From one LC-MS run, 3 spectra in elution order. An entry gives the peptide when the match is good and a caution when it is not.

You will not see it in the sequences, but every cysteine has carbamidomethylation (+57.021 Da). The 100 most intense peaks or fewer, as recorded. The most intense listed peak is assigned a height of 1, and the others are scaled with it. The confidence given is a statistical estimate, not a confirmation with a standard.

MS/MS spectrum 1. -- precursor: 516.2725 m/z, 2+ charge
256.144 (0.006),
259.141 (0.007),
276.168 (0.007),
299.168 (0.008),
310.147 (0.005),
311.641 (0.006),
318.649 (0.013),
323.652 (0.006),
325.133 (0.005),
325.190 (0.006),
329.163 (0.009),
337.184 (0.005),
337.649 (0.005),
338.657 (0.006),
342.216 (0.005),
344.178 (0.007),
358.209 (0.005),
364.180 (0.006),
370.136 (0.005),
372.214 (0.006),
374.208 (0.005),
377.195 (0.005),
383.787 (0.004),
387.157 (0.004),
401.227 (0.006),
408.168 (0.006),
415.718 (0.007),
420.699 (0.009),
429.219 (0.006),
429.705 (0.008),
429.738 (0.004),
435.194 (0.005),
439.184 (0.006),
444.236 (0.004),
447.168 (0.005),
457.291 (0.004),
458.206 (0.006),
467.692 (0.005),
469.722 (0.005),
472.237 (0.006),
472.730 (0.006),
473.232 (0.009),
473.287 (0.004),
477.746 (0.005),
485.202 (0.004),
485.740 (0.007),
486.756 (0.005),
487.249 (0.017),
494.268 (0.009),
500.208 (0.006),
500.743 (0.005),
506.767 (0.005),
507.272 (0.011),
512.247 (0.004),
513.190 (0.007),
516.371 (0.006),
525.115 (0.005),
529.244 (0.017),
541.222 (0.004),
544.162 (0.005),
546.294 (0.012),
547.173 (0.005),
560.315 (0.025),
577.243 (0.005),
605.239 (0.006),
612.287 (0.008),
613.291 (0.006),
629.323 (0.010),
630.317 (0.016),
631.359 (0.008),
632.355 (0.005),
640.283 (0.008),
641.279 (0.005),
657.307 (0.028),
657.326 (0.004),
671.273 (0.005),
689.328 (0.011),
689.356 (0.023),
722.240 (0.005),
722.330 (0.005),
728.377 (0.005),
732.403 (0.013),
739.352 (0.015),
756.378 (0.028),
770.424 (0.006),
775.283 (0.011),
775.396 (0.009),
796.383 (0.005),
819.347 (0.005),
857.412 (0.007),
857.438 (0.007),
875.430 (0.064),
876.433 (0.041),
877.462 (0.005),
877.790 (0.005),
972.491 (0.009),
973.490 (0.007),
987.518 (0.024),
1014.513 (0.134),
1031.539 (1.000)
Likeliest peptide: RWEGQVTR (good)
Elemental formula: C44H70N16O13
Protein match: 8-oxo-dGTP diphosphatase (CCNA_00876, A0A0H3C810)
Position in protein: 93-100
Peak labels:
y2-NH3 259.14
y2 276.17
b5²⁺ 329.16
y3-NH3 358.21
b7-NH3²⁺ 420.70
b7²⁺ 429.22
y7-NH3²⁺ 429.71
a3 444.24
b3 472.24
prec-H2O²⁺ 507.27
b4 529.24
y5 560.32
b5-NH3 640.28
b5 657.31
y6 689.36
a6 728.38
b6-NH3 739.35
b6 756.38
b7 857.41
y7 875.43
y7 iso1 876.43
prec 1031.54

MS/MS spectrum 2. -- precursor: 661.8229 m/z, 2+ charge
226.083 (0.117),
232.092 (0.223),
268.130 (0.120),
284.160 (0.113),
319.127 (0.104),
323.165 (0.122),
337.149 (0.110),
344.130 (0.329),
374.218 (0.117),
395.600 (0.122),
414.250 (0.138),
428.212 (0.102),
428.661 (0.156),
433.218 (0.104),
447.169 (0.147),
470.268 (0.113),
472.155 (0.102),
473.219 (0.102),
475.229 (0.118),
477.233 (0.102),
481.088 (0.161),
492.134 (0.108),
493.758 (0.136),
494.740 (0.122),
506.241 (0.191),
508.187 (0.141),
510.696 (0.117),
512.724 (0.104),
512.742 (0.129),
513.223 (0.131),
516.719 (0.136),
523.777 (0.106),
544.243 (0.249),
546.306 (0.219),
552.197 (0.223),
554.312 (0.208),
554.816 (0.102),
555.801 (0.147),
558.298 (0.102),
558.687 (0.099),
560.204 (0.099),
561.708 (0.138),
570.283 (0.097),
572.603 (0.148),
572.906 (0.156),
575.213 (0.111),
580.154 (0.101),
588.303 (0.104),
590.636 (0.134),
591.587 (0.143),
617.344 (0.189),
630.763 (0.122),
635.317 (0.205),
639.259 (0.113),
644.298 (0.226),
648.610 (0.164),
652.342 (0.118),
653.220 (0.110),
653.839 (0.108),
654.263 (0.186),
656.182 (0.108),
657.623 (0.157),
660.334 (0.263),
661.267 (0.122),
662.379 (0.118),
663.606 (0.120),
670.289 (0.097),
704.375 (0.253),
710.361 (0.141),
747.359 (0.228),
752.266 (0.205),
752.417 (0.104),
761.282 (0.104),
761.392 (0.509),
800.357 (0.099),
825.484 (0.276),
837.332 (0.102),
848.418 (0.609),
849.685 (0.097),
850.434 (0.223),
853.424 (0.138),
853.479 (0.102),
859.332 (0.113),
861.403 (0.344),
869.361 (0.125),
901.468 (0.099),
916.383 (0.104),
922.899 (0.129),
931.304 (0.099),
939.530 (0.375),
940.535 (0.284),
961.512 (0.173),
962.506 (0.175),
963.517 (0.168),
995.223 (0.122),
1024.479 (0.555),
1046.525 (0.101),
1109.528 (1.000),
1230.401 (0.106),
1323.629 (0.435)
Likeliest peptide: ETMLSGSATAAAGR (firm)
Elemental formula: C52H91N17O21S
Protein match: LysR-family transcriptional regulator (CCNA_01693, A0A0H3C8P9)
Position in protein: 13-26
Peak labels:
b3-H2O 344.13
y4 374.22
b4 475.23
b5-H2O 544.24
y6 546.31
y13-H2O²⁺ 588.30
y7 617.34
y8 704.38
y9 761.39
y10 848.42
y11 961.51

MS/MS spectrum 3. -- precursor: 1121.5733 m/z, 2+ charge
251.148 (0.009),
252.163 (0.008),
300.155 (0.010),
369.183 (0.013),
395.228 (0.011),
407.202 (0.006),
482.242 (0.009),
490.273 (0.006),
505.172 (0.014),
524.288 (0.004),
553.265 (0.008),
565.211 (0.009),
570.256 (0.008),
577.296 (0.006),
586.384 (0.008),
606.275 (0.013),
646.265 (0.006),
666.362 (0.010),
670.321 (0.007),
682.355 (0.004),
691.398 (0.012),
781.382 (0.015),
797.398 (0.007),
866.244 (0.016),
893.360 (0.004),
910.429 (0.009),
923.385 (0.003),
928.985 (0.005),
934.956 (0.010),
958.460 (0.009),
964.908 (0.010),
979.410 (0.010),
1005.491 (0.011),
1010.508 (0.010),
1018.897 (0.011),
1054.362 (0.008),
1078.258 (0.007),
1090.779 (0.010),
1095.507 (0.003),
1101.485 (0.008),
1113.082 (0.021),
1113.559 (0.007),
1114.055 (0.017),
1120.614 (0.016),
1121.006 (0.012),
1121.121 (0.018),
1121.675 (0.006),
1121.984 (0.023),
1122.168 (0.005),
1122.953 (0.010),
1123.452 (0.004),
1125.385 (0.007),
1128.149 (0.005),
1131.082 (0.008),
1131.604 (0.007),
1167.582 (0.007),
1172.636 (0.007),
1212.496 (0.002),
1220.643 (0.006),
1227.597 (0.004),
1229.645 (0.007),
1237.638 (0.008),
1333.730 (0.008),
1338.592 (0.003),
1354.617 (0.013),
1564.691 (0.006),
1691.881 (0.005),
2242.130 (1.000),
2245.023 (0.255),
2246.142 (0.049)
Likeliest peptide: HLSSGALDELTLTTNGSQLER (tentative)
Peak labels:
b2 251.15
b4-H2O 407.20
b5 482.24
b6 553.27
b7 666.36
b8 781.38
b16-NH3²⁺ 797.40
b9 910.43
y9 1005.49
b12 1237.64
prec 2242.13

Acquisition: The analysed material came from Caulobacter vibrioides NA1000. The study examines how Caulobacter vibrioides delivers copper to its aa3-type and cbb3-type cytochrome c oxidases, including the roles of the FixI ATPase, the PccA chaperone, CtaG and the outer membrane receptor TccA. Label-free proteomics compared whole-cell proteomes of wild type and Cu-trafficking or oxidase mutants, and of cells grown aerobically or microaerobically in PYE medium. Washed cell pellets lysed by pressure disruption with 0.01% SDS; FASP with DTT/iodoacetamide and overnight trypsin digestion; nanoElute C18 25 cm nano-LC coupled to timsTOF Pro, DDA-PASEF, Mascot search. Proteins were subjected to digestion with trypsin. Instrument of acquisition: timsTOF Pro.